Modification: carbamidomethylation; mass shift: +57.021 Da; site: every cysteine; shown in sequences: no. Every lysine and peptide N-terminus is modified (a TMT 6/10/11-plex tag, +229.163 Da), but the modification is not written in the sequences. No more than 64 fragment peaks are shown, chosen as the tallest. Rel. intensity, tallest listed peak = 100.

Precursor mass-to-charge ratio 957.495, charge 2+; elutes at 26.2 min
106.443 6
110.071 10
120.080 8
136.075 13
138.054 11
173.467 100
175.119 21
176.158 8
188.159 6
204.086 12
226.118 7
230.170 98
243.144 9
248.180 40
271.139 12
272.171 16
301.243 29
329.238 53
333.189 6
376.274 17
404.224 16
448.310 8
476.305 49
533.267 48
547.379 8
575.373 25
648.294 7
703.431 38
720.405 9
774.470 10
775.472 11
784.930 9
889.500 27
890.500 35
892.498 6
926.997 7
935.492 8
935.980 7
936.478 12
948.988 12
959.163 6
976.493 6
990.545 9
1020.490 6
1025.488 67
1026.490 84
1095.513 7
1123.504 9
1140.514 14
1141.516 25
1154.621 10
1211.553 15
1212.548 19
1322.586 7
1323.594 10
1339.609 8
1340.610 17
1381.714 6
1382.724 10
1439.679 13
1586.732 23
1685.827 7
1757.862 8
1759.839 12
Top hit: VFVQAN[+0.9840]TYLDEATGR, 0.99
Modified residues: deamidation on N6
Elemental formula: C82[13C]4H133N20[15N]O28
Calculated monoisotopic mass: 1912.9733 Da
Matched intensity: 59%
Bonds covered: 12 of 14
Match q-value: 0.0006
Organism: Chaetomium thermophilum
Stretches of unproven order: Y8-L9, T13-G14
Peaks accounted for: 175.12 = y1 | 333.19 = y3 | 404.22 = y4 | 533.27 = y5 | 648.29 = y6 | 1025.49 = y9 | 1140.51 = y10 | 1211.55 = y11 | 1339.61 = y12 | 329.24 = b1 | 476.31 = b2 | 575.37 = b3 | 703.43 = b4 | 774.47 = b5 | 889.50 = b6 | 990.55 = b7 | 1381.71 = b10 | 1322.59 = y12-NH3 | 301.24 = a1 | 448.31 = a2 | 547.38 = a3 | 948.99 = p-NH3(2+) | 120.08 = F immonium | 136.08 = Y immonium | 230.17 = intact tag | 1026.49 = y9 13C | 1212.55 = y11 13C | 1323.59 = y12-NH3 13C | 1382.72 = b10 13C

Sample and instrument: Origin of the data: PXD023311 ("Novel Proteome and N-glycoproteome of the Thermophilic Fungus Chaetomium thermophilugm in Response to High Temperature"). The analysed material came from Thermochaetoides thermophila. Recorded for this sample: strain: CGMCC 3.17990; material: mycelium; medium: CCM medium; time: 3 days growth; temperature: 30, 50 and 55 °C mixed in one TMT set; fraction: 12. The digest was prepared with trypsin. Fragmentation was carried out by HCD, with Q Exactive Plus as the instrument.